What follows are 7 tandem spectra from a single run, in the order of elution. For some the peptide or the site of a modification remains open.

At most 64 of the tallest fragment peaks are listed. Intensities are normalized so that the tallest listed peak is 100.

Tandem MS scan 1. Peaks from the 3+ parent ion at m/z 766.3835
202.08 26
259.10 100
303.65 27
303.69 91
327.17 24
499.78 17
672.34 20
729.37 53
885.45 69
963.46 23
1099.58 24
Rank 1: SNGIIVTNDHM[+15.9949]TLGVGPGQTNR (confidence 90%)
Explained intensity: 66%
Order taken from the database: S1-N2, I5-M11, T12-L13, G14-V15, P17-R22
What each peak is: 202.08 [b2]; 259.10 [b3]; 672.34 [y6]; 729.37 [y7]; 885.45 [y9]; 963.46 [y18²⁺]; 1099.58 [y11]

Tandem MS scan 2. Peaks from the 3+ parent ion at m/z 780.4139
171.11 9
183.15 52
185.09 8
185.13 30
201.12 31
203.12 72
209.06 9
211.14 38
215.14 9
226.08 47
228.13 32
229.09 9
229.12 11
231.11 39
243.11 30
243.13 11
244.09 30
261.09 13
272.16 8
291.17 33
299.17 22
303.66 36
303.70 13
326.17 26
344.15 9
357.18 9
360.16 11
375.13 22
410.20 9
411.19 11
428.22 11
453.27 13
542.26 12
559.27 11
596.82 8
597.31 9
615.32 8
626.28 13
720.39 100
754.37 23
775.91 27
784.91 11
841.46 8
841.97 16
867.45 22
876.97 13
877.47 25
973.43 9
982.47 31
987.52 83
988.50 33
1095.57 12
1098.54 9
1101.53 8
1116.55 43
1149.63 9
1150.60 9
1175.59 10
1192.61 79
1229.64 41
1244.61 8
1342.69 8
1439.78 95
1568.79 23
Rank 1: VMENLAIEPIIEPIRGGTDGSK (confidence 90%)
Explained intensity: 63%
Order taken from the database: V1-M2, N4-L5, P9-I10, P13-D19, G20-K22
What each peak is: 183.15 [internal PI-CO]; 185.13 [internal LA]; 203.12 [a2]; 211.14 [internal PI]; 215.14 [internal IE-CO]; 226.08 [internal EN-H2O]; 228.13 [internal NL]; 231.11 [b2]; 243.13 [internal IE]; 244.09 [internal EN]; 261.09 [internal ME]; 291.17 [y3]; 299.17 [internal NLA]; 357.18 [internal ENL]; 360.16 [b3]; 375.13 [internal MEN]; 453.27 [internal IEPI]; 615.32 [y12²⁺]; 720.39 [y14²⁺]; 754.37 [b7-NH3]; 775.91 [y15-H2O²⁺]; 784.91 [y15²⁺]; 841.46 [y16²⁺]; 876.97 [y17²⁺]; 877.47 [y17²⁺ M+1]; 987.52 [y10]; 1098.54 [y11-H2O]; 1116.55 [y11]; 1229.64 [y12]; 1439.78 [y14]

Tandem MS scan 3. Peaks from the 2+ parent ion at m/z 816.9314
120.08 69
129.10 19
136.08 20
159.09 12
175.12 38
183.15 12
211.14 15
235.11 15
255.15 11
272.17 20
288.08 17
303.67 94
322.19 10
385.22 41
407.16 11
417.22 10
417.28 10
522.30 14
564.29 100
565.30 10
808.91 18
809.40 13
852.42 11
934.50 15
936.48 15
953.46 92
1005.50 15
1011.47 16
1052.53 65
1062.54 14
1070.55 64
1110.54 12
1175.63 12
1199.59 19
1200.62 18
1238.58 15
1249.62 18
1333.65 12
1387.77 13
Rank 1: RLDIMGIVGNGANFR (confidence 90%)
Explained intensity: 26%
Order taken from the database: R1-D3, I4-N10, G11-N13
What each peak is: 120.08 [imm F]; 175.12 [y1]; 322.19 [y2]; 385.22 [b3]; 564.29 [y5]

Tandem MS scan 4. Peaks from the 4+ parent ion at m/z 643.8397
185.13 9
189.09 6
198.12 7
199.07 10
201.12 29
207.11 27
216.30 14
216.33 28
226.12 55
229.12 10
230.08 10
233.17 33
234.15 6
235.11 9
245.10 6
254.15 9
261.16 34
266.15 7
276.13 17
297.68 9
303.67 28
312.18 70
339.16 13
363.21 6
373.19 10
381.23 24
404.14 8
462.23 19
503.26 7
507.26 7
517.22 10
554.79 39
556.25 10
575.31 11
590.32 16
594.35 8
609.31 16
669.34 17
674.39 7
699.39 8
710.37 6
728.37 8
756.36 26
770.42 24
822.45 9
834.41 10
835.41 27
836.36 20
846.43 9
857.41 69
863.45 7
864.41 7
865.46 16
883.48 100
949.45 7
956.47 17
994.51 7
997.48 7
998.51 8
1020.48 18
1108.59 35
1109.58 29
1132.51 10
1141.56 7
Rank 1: FQSEWTGLAIFLAPQPNYKPHK (confidence 90%)
Explained intensity: 26%
Order taken from the database: F1-Q2, S3-G7, I10-L12, P14-Q15, P16-K19, P20-K22
What each peak is: 276.13 [b2]; 363.21 [y3-H2O]; 381.23 [y3]; 503.26 [internal PNYK]; 554.79 [y9²⁺]; 590.32 [y10²⁺]; 836.36 [b7]; 883.48 [y7]; 949.45 [b8]; 994.51 [y8-NH3]; 1020.48 [b9]; 1108.59 [y9]

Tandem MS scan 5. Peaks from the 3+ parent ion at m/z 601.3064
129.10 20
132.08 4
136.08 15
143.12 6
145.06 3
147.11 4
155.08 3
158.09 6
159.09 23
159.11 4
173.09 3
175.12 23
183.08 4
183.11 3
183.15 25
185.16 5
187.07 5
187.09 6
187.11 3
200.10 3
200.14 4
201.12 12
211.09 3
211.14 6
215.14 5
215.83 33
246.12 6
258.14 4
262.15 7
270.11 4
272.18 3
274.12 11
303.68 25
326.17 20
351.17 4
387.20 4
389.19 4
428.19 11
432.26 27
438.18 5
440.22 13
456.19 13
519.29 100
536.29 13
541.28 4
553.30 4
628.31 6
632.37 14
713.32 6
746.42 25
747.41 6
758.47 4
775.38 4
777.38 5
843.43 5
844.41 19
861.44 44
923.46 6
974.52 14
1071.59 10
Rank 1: EASWLGSPIDNLSGLSR (confidence 99%)
Explained intensity: 68%
Order taken from the database: E1-S7, G14-L15
What each peak is: 145.06 [internal GS]; 158.09 [y1-NH3]; 159.09 [imm W]; 173.09 [a2]; 175.12 [y1]; 183.08 [b2-H2O]; 183.11 [internal LS-H2O]; 183.15 [internal PI-CO]; 201.12 [internal LS]; 211.14 [internal PI]; 246.12 [internal SW-CO]; 258.14 [internal LGS]; 262.15 [y2]; 270.11 [b3-H2O]; 274.12 [internal SW]; 326.17 [internal PID]; 387.20 [internal SWL]; 432.26 [y4]; 456.19 [b4-H2O]; 519.29 [y5]; 536.29 [y10²⁺]; 553.30 [internal PIDNL]; 632.37 [y6]; 713.32 [b7-H2O]; 746.42 [y7]; 843.43 [y8-H2O]; 844.41 [y8-NH3]; 861.44 [y8]; 923.46 [b9-H2O]; 974.52 [y9]; 1071.59 [y10]

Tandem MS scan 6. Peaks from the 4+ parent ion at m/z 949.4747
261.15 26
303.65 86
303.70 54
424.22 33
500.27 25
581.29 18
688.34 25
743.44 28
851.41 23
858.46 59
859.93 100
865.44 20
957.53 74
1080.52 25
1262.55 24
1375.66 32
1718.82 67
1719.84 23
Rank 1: TGEVINWNGYQLVVAMMGIPNTNDNHIYLLYNK (confidence 60%)
What each peak is: 261.15 [y2]; 424.22 [y3]; 500.27 [b5]; 851.41 [y14-NH3²⁺]; 859.93 [y14²⁺]; 1375.66 [b12]; 1718.82 [y14]

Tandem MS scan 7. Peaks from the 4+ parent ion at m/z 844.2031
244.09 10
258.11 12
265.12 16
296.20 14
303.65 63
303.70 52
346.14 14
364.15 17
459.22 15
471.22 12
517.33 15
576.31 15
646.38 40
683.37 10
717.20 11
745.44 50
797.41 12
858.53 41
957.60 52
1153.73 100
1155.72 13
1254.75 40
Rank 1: EYALVNLDQLNVFEDGAEVTPVVLVETGIVK (confidence 90%)
Explained intensity: 72%
Order taken from the database: E1-A3, L4-V5, N6-V19, P21-V22, T27-K31
What each peak is: 244.09 [internal DQ]; 258.11 [internal GAE]; 265.12 [a2]; 296.20 [internal PVV]; 346.14 [b3-H2O]; 364.15 [b3]; 459.22 [b4-H2O]; 517.33 [y5]; 576.31 [b5]; 646.38 [y6]; 745.44 [y7]; 858.53 [y8]; 957.60 [y9]; 1153.73 [y11]; 1254.75 [y12]

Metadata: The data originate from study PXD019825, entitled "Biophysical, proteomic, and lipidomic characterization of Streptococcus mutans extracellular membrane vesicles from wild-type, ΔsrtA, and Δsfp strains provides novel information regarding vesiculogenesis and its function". The sample under study is from Streptococcus mutans serotype C. Recorded for this sample: material: cytoplasmic membrane; medium: Terleckyj defined medium; genotype: wild type. Digestion protease: trypsin. Data were collected on Q Exactive HF.